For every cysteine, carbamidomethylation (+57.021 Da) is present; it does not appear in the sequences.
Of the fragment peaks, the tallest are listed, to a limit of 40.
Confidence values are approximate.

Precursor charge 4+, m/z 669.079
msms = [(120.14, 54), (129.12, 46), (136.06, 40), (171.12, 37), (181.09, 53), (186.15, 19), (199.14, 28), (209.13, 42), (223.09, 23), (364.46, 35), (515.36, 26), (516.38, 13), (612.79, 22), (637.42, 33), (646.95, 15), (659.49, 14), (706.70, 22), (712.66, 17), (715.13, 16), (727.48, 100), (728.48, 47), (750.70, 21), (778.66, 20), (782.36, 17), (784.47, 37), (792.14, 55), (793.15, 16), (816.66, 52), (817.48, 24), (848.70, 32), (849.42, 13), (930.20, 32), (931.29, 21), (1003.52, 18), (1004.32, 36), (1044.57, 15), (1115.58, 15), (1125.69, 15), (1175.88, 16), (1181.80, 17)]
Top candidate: EPPTNEFYLHQFEEGKPDLNLR
Probability correct: 0.99
Mods: none; Elemental formula: C121H177N31O38; Intensity explained: 57%; Backbone bonds with an ion: 10 of 21; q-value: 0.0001; Stretches of unproven order: E1-P3, H10-Q11, F12-K16, P17-D18, L19-R22
Fragment matches: 120.14 -> imm(F), 136.06 -> imm(Y), 199.14 -> a2, 209.13 -> b2-H2O, 364.46 -> y6++, 515.36 -> y4, 659.49 -> y11++, 712.66 -> y17+++, 727.48 -> y6, 728.48 -> y6 isotope, 750.70 -> y18+++, 784.47 -> y19+++, 792.14 -> y13++, 816.66 -> y20+++ or b13++, 848.70 -> y14++, 930.20 -> y15++, 1003.52 -> y16++, 1175.88 -> y19++

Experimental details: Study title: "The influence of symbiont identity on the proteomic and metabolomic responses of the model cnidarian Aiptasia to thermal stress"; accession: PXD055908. The analysed material came from Exaiptasia diaphana. Experimental condition: material: host tissue fraction (symbionts removed). The protease here was trypsin. The instrument was Orbitrap Fusion Lumos, and the fragmentation method was HCD. Expect fragment mass errors of up to 0.5 m/z.